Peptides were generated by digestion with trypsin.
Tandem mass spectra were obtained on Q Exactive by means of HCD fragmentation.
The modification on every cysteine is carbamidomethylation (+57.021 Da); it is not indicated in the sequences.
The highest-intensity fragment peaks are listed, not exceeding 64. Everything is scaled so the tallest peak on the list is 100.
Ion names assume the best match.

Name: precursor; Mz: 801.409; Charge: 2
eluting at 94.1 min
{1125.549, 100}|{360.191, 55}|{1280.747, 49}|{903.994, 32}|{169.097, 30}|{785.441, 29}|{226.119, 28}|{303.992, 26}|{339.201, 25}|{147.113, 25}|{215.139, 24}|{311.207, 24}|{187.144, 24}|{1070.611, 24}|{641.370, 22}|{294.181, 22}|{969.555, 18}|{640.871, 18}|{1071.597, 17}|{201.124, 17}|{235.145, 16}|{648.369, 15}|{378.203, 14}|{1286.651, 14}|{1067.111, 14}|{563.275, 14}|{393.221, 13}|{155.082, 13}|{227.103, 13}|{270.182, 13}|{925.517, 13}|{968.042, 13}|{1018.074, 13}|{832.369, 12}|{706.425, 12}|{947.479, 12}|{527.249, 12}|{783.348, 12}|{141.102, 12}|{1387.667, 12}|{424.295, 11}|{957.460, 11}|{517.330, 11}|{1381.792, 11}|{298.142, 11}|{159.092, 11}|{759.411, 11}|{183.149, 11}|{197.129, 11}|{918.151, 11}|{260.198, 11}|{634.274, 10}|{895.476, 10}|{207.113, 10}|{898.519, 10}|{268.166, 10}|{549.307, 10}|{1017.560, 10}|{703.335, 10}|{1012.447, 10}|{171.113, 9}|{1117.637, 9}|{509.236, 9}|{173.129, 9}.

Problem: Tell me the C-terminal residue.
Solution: Lysine (K)

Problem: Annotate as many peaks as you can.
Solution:
  147.11 y1 +K
  294.18 y2 +F
  957.46 y7
  1125.55 y9 +PA
  563.28 y9^2+
  1387.67 y11 +YV
  215.14 b2 +IT
  378.20 b3 +Y
  197.13 b2-H2O
  360.19 b3-H2O
  187.14 a2
  268.17 VPA internal
  298.14 PAE internal
  703.34 PAEYLE internal

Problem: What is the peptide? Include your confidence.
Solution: ITYVPAEYLEEFK
Match confidence: 0.99

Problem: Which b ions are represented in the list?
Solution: b2 and b3.

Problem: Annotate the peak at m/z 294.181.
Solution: Ion: y2. m/z: 294.181. Corresponds to the last 2 residues (FK), charge 1+.

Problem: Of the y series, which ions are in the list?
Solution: y1, y2, y7, y9 and y11.